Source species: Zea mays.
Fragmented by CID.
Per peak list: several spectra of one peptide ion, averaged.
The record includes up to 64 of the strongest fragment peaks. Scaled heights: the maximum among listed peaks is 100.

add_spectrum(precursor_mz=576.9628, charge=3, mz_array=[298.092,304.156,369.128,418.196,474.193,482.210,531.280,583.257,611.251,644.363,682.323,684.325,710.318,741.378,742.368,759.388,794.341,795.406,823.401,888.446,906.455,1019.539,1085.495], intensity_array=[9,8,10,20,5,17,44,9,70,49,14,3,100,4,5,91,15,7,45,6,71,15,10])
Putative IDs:
1) HC(cam)ALEVLFDLLNER (99%)
PTMs: carbamidomethylation on C2
Monoisotopic mass: 1727.8665 Da
Matched intensity: 97%
Residues the ladder does not order: H1-C2, E13-R14
Assigned peaks: y2 +ER at 304.156 | y3 +N at 418.196 | y4 +L at 531.280 | y5 +L at 644.363 | y6 +D at 759.388 | y7 +F at 906.455 | y8 +L at 1019.539 | b2 +HC(cam) at 298.092 | b3 +A at 369.128 | b4 +L at 482.210 | b5 +E at 611.251 | b6 +V at 710.318 | b7 +L at 823.401 | b9 +FD at 1085.495 | y6-H2O at 741.378 | y6-NH3 at 742.368 | y7-H2O at 888.446 | a5 at 583.257 | a6 at 682.323 | a7 at 795.406 | int. C(cam)ALE at 474.193